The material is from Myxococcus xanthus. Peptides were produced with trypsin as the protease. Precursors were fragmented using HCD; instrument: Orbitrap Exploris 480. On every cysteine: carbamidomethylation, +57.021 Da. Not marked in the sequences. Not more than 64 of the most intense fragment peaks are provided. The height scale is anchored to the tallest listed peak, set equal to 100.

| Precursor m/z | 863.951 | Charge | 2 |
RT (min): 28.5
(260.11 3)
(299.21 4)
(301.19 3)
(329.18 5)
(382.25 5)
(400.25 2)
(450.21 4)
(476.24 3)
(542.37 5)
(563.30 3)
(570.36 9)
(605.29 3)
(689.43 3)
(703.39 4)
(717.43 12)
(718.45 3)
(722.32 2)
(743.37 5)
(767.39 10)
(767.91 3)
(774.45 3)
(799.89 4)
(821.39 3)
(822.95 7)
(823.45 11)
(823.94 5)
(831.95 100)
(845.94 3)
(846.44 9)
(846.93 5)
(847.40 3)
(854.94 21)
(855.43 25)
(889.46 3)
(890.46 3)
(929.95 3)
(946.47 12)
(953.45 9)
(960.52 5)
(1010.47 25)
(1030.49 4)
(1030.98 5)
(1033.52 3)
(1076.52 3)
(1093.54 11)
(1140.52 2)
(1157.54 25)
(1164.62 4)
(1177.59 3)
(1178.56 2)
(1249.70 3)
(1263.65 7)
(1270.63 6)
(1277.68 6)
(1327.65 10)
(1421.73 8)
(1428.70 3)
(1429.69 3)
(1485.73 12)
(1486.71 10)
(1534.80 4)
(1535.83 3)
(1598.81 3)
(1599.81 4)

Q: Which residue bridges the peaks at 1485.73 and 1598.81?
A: Observed 113.08, residue mass 113.08, matched to leucine or isoleucine (L/I).

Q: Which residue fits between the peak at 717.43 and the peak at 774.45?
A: Gap 57.02: glycine (G), residue mass 57.02.

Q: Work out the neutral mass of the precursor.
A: 1725.887 Da = 2 × (m/z − 1.00728).

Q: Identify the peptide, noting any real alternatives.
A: KLGTGLFGGEGFIM(ox)QR
Certainty: almost certain, 99%

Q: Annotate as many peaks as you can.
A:
831.95,prec-CH4SO 2+
1010.47,y9
855.43,prec-NH3 2+
1157.54,y10
854.94,prec-H2O 2+
946.47,y9-CH4SO
1485.73,y14
717.43,b7
1093.54,y10-CH4SO
767.39,y6
1327.65,y12
570.36,b6
953.45,y8
1421.73,y14-CH4SO
1263.65,y12-CH4SO
1270.63,y11
1277.68,b13
329.18,internal LGTG
960.52,b10
743.37,y14 2+
542.37,a6
382.25,b4-H2O
1534.80,y15-CH4SO
1599.81,y15 iso1
450.21,y3
703.39,y6-CH4SO
799.89,y15 2+
1164.62,b12
299.21,b3
1598.81,y15
563.30,y4
774.45,b8
1428.70,y13
689.43,a7
1249.70,a13
767.91,b15-H2O 2+
1140.52,y10-NH3
400.25,b4

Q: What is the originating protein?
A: TIGR00266 family protein (BHS09_02010, A0AAE6KQA6), residues 137 to 152 (not unique: other genes encoding it, 1).

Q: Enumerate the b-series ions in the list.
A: b3, b4, b6, b7, b8, b10, b12 and b13.

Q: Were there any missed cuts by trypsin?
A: 1 (after K1).

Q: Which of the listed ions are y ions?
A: y3, y4, y6, y8, y9, y10, y11, y12, y13, y14 and y15.